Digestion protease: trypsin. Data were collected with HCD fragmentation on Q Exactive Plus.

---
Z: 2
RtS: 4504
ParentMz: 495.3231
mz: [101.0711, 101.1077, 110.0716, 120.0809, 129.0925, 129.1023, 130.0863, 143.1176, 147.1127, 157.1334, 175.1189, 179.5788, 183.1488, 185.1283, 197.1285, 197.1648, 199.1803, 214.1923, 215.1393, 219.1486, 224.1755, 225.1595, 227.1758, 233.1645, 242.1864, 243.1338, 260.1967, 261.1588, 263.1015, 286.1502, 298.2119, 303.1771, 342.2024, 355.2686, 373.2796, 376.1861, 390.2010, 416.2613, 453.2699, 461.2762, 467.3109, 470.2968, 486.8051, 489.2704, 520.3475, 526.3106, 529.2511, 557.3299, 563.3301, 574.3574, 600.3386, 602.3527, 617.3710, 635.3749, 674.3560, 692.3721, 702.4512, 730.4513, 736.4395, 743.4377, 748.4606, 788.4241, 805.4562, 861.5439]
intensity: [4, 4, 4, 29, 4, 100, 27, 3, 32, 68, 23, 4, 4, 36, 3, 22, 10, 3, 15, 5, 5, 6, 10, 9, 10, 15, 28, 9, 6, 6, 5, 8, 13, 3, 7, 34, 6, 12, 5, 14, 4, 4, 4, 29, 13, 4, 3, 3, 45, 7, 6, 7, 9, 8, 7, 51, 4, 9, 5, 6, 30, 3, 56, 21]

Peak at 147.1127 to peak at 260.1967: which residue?
A difference of 113.0840 is observed; it matches leucine or isoleucine (L/I), residue mass 113.0841.

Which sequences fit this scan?
KLLDFILK
Reliability: fairly high
Also possible: KLLDFLIK (very low)
Mass alone cannot separate the I and L versions.

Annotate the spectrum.
y(1) at 147.1127, y(2) at 260.1967, y(3) at 373.2796, y(4) at 520.3475, y(5) at 635.3749, y(6) at 748.4606, y(7) at 861.5439, b(2) at 242.1864, b(3) at 355.2686, b(4) at 470.2968, b(5) at 617.3710, b(6) at 730.4513, y(1)-H2O at 129.1023, y(1)-NH3 at 130.0863, b(2)-H2O at 224.1755, b(2)-NH3 at 225.1595, b(4)-NH3 at 453.2699, b(5)-NH3 at 600.3386, a(1) at 101.1077, a(2) at 214.1923, a(6) at 702.4512, precursor-NH3^2+ at 486.8051, int. LLD at 342.2024, int. LDF at 376.1861, int. LLDF at 489.2704, immonium F at 120.0809
Probably co-isolated: ALLEFLQR, 2+, precursor 495.29. Ions: y(1) at 175.1189, b(2) at 185.1283, b(3) at 298.2119, y(2) at 303.1771, y(3) at 416.2613, y(4) at 563.3301, y(5) at 692.3721, y(6) at 805.4562